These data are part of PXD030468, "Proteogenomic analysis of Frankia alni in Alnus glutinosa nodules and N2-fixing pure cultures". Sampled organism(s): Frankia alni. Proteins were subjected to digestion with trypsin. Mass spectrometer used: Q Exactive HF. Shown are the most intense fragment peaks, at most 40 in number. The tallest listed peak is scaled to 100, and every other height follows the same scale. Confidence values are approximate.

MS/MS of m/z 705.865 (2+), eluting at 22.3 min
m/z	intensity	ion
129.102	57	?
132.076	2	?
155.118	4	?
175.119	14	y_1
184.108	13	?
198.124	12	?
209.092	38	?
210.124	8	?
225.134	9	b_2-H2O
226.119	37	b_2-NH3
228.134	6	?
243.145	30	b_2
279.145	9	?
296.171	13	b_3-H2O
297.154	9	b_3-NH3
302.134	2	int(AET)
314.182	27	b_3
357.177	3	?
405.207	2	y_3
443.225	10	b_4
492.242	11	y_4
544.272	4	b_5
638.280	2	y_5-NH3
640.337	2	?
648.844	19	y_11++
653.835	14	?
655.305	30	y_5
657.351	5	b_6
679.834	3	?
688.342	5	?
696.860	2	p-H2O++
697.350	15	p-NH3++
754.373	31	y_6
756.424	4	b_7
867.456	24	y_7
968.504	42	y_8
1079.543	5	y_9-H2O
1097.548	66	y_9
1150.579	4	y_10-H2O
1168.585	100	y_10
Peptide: NKAETLVYSTER
Conf.: confident, 99%
Could also be: -
PTMs: none
Molecular formula: C60H99N17O22
Share of listed intensity explained: 74%
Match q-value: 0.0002
From protein: Chaperone protein DnaK (dnaK, Q0RBC4)
Organism: Frankia alni
Observed mass: 1409.715 Da
Order not fixed by the main ion series: T10-E11